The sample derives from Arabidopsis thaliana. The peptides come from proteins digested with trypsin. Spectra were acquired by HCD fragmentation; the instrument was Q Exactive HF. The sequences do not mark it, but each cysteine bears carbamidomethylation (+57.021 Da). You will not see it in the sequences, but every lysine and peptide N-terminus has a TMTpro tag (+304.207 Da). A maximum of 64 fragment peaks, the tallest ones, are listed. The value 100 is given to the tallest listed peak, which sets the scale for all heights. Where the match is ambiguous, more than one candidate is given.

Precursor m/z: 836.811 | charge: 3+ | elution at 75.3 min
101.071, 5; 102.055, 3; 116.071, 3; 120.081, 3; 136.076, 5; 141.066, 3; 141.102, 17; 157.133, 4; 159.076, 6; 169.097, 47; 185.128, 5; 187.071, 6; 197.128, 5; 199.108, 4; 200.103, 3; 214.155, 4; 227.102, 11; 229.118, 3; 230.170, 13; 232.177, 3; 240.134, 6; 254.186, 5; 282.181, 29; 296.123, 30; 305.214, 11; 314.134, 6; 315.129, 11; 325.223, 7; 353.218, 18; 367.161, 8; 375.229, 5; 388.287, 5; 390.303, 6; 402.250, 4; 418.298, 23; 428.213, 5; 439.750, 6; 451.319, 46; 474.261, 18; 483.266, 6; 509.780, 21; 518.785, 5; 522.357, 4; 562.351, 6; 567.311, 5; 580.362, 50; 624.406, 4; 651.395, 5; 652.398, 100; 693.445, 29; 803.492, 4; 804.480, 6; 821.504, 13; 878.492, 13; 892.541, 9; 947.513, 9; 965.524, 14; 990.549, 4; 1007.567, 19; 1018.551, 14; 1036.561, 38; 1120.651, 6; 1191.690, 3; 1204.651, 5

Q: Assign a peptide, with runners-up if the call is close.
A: LYAPESAPALALN[Deamidated]AQIEK (confidence 99%)

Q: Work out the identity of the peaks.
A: {"451.319": "y1", "580.362": "y2", "693.445": "y3", "821.504": "y4", "892.541": "y5", "1007.567": "y6", "1120.651": "y7", "1191.690": "y8", "418.298": "b1", "652.398": "b3", "878.492": "b5", "965.524": "b6", "1036.561": "b7", "1204.651": "b9", "562.351": "y2-18", "803.492": "y4-18", "804.480": "y4-17", "402.250": "y4-18^2", "990.549": "y6-17", "947.513": "b6-18", "1018.551": "b7-18", "390.303": "a1", "624.406": "a3", "141.066": "SA-18 internal", "141.102": "AP-28 internal", "157.133": "AL-28 internal", "159.076": "SA internal", "169.097": "AP internal", "185.128": "AL internal", "187.071": "N[Deamidated]A internal", "199.108": "PE-28 internal", "200.103": "AQ internal", "227.102": "PE internal", "229.118": "LN[Deamidated] internal", "240.134": "APA internal", "282.181": "PAL internal", "296.123": "PES-18 internal", "314.134": "PES internal", "315.129": "N[Deamidated]AQ internal", "353.218": "APAL internal", "428.213": "LN[Deamidated]AQ internal", "101.071": "imm(Q)", "102.055": "imm(E)", "136.076": "imm(Y)", "305.214": "cleaved tag"}

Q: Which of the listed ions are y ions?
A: y1, y2, y3, y4, y5, y6, y7 and y8.

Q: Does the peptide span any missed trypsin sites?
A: No missed sites.

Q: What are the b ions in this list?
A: b1, b3, b5, b6, b7 and b9.